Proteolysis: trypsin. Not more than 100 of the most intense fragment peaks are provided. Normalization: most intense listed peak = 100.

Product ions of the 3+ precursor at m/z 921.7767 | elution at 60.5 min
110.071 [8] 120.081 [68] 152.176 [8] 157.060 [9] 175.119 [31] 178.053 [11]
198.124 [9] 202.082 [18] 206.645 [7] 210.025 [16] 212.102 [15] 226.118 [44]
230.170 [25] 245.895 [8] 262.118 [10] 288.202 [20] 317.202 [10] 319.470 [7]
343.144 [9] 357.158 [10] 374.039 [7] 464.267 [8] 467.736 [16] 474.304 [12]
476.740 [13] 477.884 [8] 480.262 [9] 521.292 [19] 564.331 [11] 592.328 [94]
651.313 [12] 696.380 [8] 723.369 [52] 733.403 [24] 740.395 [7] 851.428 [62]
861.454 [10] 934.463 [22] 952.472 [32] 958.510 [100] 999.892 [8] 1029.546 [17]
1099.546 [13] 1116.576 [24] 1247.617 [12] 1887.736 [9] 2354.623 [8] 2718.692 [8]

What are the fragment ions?
mz,ion
175.119,y1+ +R
288.202,y2+ +L
474.304,y4+ +SV
733.403,y6+ +MQ
861.454,y7+ +Q
958.510,y8+ +P
1029.546,y9+ +A
1116.576,y10+ +S
1247.617,y11+ +M
317.202,b1+ +[TMT6plex]-S
464.267,b2+ +F
521.292,b3+ +G
592.328,b4+ +A
723.369,b5+ +M
851.428,b6+ +Q
952.472,b7+ +T
1099.546,b8+ +F
934.463,b7-H2O+
564.331,a4+
198.124,int(PQ-CO)
202.082,int(NS)
226.118,int(PQ)
262.118,int(FN)
357.158,int(PQM)
120.081,imm(F)
230.170,whole tag

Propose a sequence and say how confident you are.
- [TMT6plex]-SFGAMQTFNSSEMSAPQMQSVLR	very high

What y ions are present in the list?
y1, y2, y4, y6, y7, y8, y9, y10 and y11.

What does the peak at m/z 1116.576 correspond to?
Peak m/z 1116.576 -> y10+: the last 10 residues (SAPQMQSVLR), charge 1+.